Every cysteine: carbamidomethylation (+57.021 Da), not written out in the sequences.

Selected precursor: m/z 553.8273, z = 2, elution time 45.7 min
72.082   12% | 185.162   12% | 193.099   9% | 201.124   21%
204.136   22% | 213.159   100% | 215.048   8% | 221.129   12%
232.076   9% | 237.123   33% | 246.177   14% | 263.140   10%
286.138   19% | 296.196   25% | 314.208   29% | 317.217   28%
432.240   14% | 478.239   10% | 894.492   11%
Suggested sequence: LVTVYVDAVK
Assignment confidence: 0.99
Modified residues: none
Chemical formula: C52H87N11O15
Theoretical neutral mass: 1105.6383 Da
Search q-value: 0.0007
Taxon: Felis catus
Measured neutral mass: 1105.640 Da
Termini: one end was not made by the enzyme
Order not fixed by the main ion series: L1-V2, V4-V6, V9-K10
Ion assignments:
immonium V 72.082
a2 185.162
VT internal 201.124
b2 213.159
y2 246.177
VY internal 263.140
VDA internal 286.138
b3-H2O 296.196
b3 314.208
y3 317.217
y4 432.240
y8 894.492

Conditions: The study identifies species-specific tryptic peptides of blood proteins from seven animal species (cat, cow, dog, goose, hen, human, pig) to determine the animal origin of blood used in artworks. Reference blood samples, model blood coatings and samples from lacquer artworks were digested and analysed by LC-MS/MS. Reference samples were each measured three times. Conditions of this sample: extract: tryptic peptide digest. The peptides come from proteins digested with trypsin. Instrument used: timsTOF HT.